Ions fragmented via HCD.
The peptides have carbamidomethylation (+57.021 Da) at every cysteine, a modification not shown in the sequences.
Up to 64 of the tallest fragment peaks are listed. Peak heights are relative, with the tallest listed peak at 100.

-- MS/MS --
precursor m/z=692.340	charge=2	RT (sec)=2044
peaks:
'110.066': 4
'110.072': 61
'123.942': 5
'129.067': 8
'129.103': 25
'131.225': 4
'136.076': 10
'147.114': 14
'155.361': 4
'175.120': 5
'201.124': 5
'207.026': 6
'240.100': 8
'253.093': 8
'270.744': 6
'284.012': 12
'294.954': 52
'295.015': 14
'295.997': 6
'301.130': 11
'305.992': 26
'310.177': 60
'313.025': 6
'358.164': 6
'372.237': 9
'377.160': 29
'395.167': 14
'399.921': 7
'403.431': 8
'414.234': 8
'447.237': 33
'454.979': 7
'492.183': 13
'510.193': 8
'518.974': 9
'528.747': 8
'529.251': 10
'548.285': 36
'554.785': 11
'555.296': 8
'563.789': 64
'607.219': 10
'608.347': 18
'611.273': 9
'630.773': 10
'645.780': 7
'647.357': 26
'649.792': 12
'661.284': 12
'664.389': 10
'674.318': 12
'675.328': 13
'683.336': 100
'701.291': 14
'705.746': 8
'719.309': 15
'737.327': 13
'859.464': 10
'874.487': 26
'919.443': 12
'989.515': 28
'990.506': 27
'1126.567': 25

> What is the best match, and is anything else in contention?
EQHDNIVTHYK
Estimated confidence: 0.99
Runners-up: -

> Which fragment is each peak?
147.114 y1
310.177 y2
447.237 y3
548.285 y4
647.357 y5
874.487 y7
989.515 y8
1126.567 y9
563.789 y9++
395.167 b3
510.193 b4
737.327 b6
129.103 y1-H2O
554.785 y9-H2O++
240.100 b2-H2O
377.160 b3-H2O
492.183 b4-H2O
607.219 b5-NH3
719.309 b6-H2O
919.443 b8-H2O
528.747 b9-H2O++
529.251 b9-NH3++
683.336 precursor-H2O++
201.124 VT internal
253.093 HD internal
301.130 HY internal
110.072 immonium H
136.076 immonium Y

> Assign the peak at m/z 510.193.
Ion: b4. m/z: 510.193. Corresponds to the first 4 residues (EQHD), charge 1+.

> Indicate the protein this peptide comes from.
General vesicular transport factor p115 (USO1, O60763), residues 646 to 656.

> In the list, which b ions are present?
b3, b4 and b6.

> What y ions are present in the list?
y1, y2, y3, y4, y5, y7, y8 and y9.